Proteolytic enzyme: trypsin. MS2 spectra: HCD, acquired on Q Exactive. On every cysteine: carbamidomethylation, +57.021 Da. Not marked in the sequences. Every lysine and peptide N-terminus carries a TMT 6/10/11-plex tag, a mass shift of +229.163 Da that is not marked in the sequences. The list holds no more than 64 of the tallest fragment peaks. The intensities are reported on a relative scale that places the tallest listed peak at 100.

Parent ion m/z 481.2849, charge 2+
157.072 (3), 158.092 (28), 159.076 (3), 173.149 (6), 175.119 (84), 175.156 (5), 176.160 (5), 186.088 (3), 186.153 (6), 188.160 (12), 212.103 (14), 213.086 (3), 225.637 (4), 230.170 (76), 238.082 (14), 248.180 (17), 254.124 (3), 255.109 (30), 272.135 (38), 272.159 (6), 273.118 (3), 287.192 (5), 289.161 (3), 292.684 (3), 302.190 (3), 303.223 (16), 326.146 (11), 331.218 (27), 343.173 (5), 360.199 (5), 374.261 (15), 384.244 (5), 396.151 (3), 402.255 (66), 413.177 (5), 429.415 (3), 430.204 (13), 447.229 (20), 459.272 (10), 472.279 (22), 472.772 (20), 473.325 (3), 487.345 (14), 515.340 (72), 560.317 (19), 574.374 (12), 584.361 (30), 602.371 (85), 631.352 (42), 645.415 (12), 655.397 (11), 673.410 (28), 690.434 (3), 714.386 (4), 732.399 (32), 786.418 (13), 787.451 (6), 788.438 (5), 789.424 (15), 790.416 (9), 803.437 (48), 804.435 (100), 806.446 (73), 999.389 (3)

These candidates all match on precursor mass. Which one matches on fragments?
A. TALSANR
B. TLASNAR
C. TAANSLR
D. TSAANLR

The answer is A.

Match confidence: firm
Annotated peaks: 175.119: y(1) | 289.161: y(2) | 360.199: y(3) | 447.229: y(4) | 560.317: y(5) | 631.352: y(6) | 331.218: b(1) | 402.255: b(2) | 515.340: b(3) | 602.371: b(4) | 673.410: b(5) | 787.451: b(6) | 158.092: y(1)-17 | 272.135: y(2)-17 | 343.173: y(3)-17 | 430.204: y(4)-17 | 384.244: b(2)-18 | 584.361: b(4)-18 | 655.397: b(5)-18 | 303.223: a(1) | 374.261: a(2) | 487.345: a(3) | 574.374: a(4) | 645.415: a(5) | 472.279: prec-18(2+) | 472.772: prec-17(2+) | 159.076: internal SA | 186.088: internal AN | 255.109: internal SAN-18 | 272.159: internal ALS | 273.118: internal SAN | 230.170: tag ion